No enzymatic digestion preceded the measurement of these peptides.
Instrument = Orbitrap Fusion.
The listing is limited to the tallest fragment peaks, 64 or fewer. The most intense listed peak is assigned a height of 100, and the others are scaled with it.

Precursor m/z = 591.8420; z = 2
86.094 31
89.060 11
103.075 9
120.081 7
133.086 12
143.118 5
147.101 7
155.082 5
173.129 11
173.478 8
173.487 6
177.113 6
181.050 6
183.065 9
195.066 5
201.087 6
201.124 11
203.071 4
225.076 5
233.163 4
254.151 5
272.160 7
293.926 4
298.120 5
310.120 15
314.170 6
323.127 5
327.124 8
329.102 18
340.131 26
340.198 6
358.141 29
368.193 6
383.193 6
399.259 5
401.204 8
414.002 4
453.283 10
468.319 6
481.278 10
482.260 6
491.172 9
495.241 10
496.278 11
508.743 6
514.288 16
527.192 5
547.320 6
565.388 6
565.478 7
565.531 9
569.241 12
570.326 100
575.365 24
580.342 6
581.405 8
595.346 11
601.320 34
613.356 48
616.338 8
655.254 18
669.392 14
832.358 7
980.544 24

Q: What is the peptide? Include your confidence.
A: SLAELVPGVGGIA
Est. probability: 99%

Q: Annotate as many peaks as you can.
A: y7 at 570.326; y8 at 669.392; b2 at 201.124; b3 at 272.160; b4 at 401.204; b5 at 514.288; b6 at 613.356; b11 at 980.544; b3-H2O at 254.151; b4-H2O at 383.193; b5-H2O at 496.278; b6-H2O at 595.346; a2 at 173.129; int. LAE at 314.170; int. PGVGG at 368.193; int. PGVGGI at 481.278